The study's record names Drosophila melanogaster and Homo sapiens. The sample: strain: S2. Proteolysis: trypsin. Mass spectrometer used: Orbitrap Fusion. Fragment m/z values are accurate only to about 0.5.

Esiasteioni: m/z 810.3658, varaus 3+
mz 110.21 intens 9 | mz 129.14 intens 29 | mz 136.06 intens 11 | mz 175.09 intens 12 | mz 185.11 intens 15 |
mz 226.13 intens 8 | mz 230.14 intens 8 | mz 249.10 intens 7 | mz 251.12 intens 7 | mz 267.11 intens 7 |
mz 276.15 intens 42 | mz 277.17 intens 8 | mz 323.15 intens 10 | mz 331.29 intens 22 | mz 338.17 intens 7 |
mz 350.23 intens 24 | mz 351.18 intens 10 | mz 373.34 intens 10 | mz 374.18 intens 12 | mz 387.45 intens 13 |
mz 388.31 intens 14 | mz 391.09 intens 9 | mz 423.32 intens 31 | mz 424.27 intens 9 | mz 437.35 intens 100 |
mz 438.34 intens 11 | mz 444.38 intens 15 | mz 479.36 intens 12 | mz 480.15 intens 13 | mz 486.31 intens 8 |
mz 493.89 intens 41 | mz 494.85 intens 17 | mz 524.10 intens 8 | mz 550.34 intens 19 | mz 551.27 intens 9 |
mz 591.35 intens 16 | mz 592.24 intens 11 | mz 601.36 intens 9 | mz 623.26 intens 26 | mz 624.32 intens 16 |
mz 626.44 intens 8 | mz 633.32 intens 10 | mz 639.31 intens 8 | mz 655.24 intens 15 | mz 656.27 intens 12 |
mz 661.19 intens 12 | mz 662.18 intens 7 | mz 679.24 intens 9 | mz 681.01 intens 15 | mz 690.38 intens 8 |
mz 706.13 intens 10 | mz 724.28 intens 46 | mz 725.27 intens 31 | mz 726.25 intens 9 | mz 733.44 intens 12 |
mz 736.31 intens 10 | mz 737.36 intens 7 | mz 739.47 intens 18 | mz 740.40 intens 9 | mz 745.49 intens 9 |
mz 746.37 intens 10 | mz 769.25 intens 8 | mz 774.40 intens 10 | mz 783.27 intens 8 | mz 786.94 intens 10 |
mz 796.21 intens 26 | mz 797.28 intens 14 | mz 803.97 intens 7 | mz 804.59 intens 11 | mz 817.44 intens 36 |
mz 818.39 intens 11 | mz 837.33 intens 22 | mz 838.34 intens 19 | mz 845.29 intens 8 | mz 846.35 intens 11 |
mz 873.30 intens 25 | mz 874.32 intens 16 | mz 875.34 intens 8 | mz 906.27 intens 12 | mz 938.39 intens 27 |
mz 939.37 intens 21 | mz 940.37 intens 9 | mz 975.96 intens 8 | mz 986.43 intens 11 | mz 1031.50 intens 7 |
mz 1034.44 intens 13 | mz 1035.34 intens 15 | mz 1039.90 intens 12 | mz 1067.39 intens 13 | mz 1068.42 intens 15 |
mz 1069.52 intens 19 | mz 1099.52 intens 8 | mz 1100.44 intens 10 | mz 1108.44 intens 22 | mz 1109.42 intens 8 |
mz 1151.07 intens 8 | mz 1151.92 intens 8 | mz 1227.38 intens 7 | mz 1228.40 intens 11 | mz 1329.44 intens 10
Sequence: KYDMEEPPKFEESLDEADTR 0.99
Mods: none; Molecular formula: C104H157N25O40S; Theoretical neutral mass: 2428.0740 Da; Intensity explained: 19%; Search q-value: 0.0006; Precursor neutral mass: 2428.076 Da
Peak labels:
136.06 imm Y
175.09 y_1
276.15 y_2
374.18 y_3-NH3
391.09 y_3
591.35 y_5
633.32 b_10 2+
706.13 y_6
769.25 y_13 2+
796.21 b_6
797.28 b_6 isotope
804.59 p-H2O 3+
817.44 y_14 2+
906.27 y_8
1035.34 y_9
1069.52 y_18 2+
1100.44 b_9-H2O
1151.07 y_19 2+